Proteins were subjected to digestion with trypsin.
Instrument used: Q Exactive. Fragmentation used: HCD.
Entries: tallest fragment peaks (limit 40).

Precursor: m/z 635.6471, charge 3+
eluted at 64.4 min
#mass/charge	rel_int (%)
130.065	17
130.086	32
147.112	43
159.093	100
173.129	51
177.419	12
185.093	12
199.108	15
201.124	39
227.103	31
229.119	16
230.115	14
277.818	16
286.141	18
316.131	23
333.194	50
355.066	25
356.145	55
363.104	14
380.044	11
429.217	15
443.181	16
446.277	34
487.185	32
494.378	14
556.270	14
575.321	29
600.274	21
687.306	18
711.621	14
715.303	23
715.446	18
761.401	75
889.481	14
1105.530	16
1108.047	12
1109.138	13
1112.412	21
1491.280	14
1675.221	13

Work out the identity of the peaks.
mz,ion
147.112,y1
333.194,y2
446.277,y3
575.321,y4
761.401,y5
1105.530,y8
201.124,b2
556.270,b5
687.306,b6
130.086,y1-NH3
173.129,a2
185.093,int. SP
199.108,int. PE-CO
227.103,int. PE
229.119,int. LD
230.115,int. TQ
316.131,int. WE
356.145,int. PEE
429.217,int. WEL
443.181,int. SPEE
487.185,int. PEEM
600.274,int. PEEML
715.303,int. PEEMLD
159.093,imm. W

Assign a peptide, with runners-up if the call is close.
LSPEEMLDTQWELWK 99%

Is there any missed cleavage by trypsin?
Missed sites: 0.

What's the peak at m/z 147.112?
The signal at m/z 147.112 is annotated y1: the last residue (K), charge 1+.

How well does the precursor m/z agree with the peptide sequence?
m/z calculated: 635.6415. Resulting error: +8.8 ppm.